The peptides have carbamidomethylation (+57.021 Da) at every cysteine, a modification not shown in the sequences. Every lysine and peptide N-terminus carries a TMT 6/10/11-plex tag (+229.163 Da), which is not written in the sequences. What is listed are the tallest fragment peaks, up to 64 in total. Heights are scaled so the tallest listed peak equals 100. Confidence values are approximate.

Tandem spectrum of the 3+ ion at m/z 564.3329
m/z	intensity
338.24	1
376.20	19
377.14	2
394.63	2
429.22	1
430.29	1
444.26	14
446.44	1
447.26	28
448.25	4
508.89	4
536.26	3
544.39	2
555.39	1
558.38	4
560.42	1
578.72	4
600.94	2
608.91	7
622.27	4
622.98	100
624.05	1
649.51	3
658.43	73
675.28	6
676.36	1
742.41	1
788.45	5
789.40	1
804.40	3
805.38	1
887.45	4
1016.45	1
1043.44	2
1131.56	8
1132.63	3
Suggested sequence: LGQM(ox)LVEDIAK (confidence 0.99)
Elemental formula: C69[13C]8H133N15[15N]2O22S
Calculated mass: 1689.9741 Da
Mass error: +1.6 ppm
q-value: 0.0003
Source protein: Glutathione hydrolase 5 proenzyme (GGT5, P36269)
Neutral mass: 1689.977 Da
Identified fragments:
376.20: y1
377.14: y1 13C
394.63: b5²⁺
444.26: b6²⁺
447.26: y2
448.25: y2 13C
558.38: prec-H2O³⁺
622.98: b9²⁺
649.51: b10-H2O²⁺
658.43: b10²⁺
788.45: b5
789.40: b5 13C
804.40: y5
805.38: y5 13C
887.45: b6
1131.56: b8
1132.63: b8 13C

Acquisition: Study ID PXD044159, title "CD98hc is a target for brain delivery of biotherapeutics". Source species: Homo sapiens. The peptides result from digestion with trypsin. Run on Orbitrap Fusion, fragmented with CID. Expect fragment mass errors of up to 0.5 m/z.